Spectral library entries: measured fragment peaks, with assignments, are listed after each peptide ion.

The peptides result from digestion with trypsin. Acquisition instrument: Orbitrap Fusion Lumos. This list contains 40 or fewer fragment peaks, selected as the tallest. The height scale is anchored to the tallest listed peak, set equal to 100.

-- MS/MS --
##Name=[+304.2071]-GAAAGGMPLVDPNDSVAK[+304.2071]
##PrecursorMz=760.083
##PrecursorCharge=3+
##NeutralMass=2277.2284
211.144 14 / 218.113 11 / 226.118 24 / 226.822 64 / 315.166 65 / 327.129 13 = DPN internal / 396.151 10 / 425.241 20 = PLVD internal /
433.793 12 / 451.319 32 = y1 / 504.308 10 = b3 / 517.793 10 = y7++ / 522.356 73 = y2 / 539.331 62 / 539.833 100 / 575.347 11 = b4 /
621.425 17 = y3 / 652.879 34 / 661.418 10 / 681.392 17 / 689.390 72 = b6 / 693.900 13 / 694.398 39 / 703.405 52 /
708.455 14 = y4 / 750.942 11 / 776.446 35 / 792.432 15 = a7 / 820.429 92 = b7 / 823.487 10 = y5 / 875.514 17 / 876.519 23 /
974.587 11 / 975.586 23 / 1030.561 18 = b9 / 1034.576 30 = y7 / 1076.637 13 / 1149.605 14 = y8 / 1204.691 12 / 1244.660 18 = b11
Assignment confidence: 0.99

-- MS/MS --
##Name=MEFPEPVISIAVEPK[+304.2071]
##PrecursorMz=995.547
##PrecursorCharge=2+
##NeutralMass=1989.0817
169.134 8 = PV-CO internal / 197.128 9 = PV internal / 199.108 4 = PE-CO internal / 220.486 4 / 226.822 79 / 227.103 13 = PE internal / 233.096 5 = a2 / 234.358 4 /
261.090 18 = b2 / 310.212 9 = PVI internal / 324.154 8 = PEP internal / 374.171 5 = EFP internal / 379.233 8 / 395.228 7 / 397.244 6 = PVIS internal / 405.215 4 /
408.159 8 = b3 / 423.225 17 = PEPV internal / 451.320 12 = y1 / 536.308 5 = PEPVI internal / 547.368 4 / 548.373 100 = y2 / 581.370 4 = PVISIA internal / 596.351 3 /
634.251 4 = b5 / 659.406 14 = y3-H2O / 677.416 21 = y3 / 745.175 4 / 776.488 13 = y4 / 847.522 25 = y5 / 960.609 5 = y6 / 974.383 3 /
1047.639 14 = y7 / 1156.154 6 / 1160.725 6 = y8 / 1161.732 6 = y8 iso1 / 1704.569 4
Assignment confidence: 0.99

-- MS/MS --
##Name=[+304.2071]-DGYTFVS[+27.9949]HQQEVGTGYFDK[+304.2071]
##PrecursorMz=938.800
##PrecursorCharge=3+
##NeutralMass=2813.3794
110.071 38 = imm. H / 226.825 26 / 230.170 19 / 305.214 19 = intact tag / 420.242 42 = b1 / 451.321 98 = y1 / 566.348 49 = y2 / 597.299 31 /
606.306 20 / 620.303 18 = b8++ / 628.815 73 / 640.326 28 = b3 / 670.335 26 / 684.332 98 = b9++ / 692.844 24 / 693.347 24 /
713.417 59 = y3 / 723.361 17 = b4-H2O / 734.363 21 / 741.374 54 = b4 / 748.360 69 = b10++ / 790.379 18 / 798.885 25 / 804.372 16 = b11-NH3++ /
812.881 95 = b11++ / 848.915 15 / 862.415 33 = b12++ / 876.479 26 = y4 / 888.443 65 = b5 / 933.502 56 = y5 / 987.511 68 = b6 / 1034.551 28 = y6 /
1056.532 72 / 1091.569 100 = y7 / 1102.538 38 = b7 / 1190.639 40 = y8 / 1193.595 14 / 1319.674 21 = y9 / 1327.634 14 / 1430.719 14 = y10-NH3
Assignment confidence: 0.85

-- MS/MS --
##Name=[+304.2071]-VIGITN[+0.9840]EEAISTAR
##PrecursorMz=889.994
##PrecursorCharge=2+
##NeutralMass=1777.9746
209.450 5 / 226.819 100 / 226.834 8 / 231.416 5 / 233.180 8 / 305.214 9 = intact tag / 376.288 12 = a1 / 404.283 60 = b1 /
412.651 5 / 489.371 5 = a2 / 517.364 19 = b2 / 574.385 12 = b3 / 618.355 9 = y6 / 682.705 5 / 687.470 17 = b4 / 745.360 7 /
747.397 11 = y7 / 788.519 10 = b5 / 876.440 78 = y8 / 880.991 9 = prec-H2O++ / 903.546 14 = b6 / 973.464 8 = y9-H2O / 974.431 6 = y9-NH3 / 991.466 23 = y9 /
1092.509 13 = y10 / 1155.959 6 / 1262.622 20 = y12 / 1311.872 5 / 1375.706 35 = y13 / 1600.812 10 / 1617.840 36 / 1618.838 56 /
1622.849 17
Assignment confidence: 0.99